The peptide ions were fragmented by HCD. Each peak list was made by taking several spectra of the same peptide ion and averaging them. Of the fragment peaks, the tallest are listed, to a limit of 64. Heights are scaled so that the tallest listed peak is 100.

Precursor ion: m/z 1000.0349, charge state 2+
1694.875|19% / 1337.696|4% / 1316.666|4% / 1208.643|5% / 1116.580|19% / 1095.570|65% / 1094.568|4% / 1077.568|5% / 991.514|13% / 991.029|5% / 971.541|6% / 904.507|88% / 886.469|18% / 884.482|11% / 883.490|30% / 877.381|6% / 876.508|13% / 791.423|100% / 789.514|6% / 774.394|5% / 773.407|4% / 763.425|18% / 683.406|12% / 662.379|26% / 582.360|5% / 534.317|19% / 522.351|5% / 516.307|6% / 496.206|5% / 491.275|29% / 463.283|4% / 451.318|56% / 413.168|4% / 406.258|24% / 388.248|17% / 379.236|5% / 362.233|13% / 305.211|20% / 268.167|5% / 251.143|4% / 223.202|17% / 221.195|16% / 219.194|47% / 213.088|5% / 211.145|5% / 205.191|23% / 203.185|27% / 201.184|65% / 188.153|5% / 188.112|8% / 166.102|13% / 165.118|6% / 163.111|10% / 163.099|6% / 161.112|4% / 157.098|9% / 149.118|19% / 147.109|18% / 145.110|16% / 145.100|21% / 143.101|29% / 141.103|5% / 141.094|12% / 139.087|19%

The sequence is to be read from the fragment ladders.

Precursor at m/z 1000.0349 and 2+, hence neutral mass 1998.055 Da.

Reading from the C-terminal end, the y series starts at water plus a proton (19.018):
y1 451.318: +432.300 = K(+304.21)
y2 582.360: +131.042 = M
y3 683.406: +101.046 = T
y5 883.490: +200.084 = a gap that may be A + E (this step gives no order)
y7 1095.570: +212.080 = a gap that may be D + P (this step gives no order)
y8 1208.643: +113.073 = L/I
y9 1337.696: +129.053 = E
Last y -> MH+ (whole peptide): 661.37 = unidentified residues

We read the b series from the N-terminus, starting from a proton (1.007):
b1 406.258: +405.251 = T with the terminal +304.21
b2 534.317: +128.059 = Q
b3 662.379: +128.062 = Q
b4 791.423: +129.044 = E
b5 904.507: +113.084 = L/I
b7 1116.580: +212.073 = a gap that may be D + P (this step gives no order)
b9 1316.666: +200.086 = a gap that may be A + E (this step gives no order)
Last b ion to MH+ minus water: 664.39 = unidentified residues

Together the steps give (itraq8)-TQQEL[212.073 Da][200.086 Da]TMK(itraq8), with each open stretch written as its mass. Read L as L or I.

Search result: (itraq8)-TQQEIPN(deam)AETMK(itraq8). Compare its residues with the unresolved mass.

PN(deam) weighs 212.080, for the gap of 212.073.
AE weighs 200.080, for the gap of 200.086.
Whole peptide: calculated 1998.055 Da, measured 1998.055.

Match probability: 99%
Marked peaks: b4 (791.42), b5 (904.51), y7 (1095.57), y1 (451.32), y5 (883.49), b3 (662.38), b1 (406.26), tag ion (305.21), b2 (534.32), b7 (1116.58), a4 (763.43), parent-NH3²⁺ (991.51), a5 (876.51), y3 (683.41), y5 isotope (884.48), b2-H2O (516.31), y2 (582.36), internal IP (211.15), y7-H2O (1077.57), parent-H2O²⁺ (991.03), b4-NH3 (774.39), internal PN(deam) (213.09), y8 (1208.64), y9 (1337.70), internal PN(deam)AE (413.17), b4-H2O (773.41), b9 (1316.67)